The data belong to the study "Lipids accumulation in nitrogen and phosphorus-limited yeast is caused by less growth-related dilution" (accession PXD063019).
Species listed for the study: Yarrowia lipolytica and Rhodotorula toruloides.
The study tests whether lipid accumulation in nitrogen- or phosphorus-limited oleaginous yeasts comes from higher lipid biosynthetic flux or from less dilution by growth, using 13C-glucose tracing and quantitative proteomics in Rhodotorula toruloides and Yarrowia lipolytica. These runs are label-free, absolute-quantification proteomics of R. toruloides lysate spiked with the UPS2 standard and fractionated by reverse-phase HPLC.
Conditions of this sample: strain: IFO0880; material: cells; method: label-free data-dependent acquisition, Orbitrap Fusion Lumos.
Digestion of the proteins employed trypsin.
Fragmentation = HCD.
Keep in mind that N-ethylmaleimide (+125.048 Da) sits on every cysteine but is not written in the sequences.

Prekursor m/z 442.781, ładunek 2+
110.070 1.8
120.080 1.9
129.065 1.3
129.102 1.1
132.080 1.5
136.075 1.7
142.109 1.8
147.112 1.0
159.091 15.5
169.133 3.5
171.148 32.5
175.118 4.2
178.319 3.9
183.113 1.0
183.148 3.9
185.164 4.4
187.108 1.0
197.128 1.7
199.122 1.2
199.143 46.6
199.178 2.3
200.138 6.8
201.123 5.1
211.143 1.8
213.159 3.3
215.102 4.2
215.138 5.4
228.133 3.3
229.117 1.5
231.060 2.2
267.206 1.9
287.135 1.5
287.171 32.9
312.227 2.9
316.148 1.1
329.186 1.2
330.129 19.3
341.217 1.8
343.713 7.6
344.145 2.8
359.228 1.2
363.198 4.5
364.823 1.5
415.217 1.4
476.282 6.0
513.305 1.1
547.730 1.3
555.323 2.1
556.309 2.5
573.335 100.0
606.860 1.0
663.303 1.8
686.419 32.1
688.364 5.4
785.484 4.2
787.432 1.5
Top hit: VVIPLSTR
Confidence: very strong, 99%
PTMs: none
Elemental formula: C40H73N11O11
Calculated mass: 883.5491 Da
Intensity explained: 73%
Bond coverage: 6 of 7
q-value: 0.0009
Observed mass: 883.547 Da
Residues the ladder does not order: S6-T7
Identified fragments: 171.148 is a2, 175.118 is y1, 183.113 is internal LS-H2O, 183.148 is internal IP-CO, 185.164 is internal VI-CO, 199.143 is b2, 201.123 is internal LS, 211.143 is internal IP, 213.159 is internal VI, 287.171 is y5++, 312.227 is b3, 343.713 is y6++, 363.198 is y3, 476.282 is y4, 555.323 is y5-H2O, 556.309 is y5-NH3, 573.335 is y5, 686.419 is y6, 785.484 is y7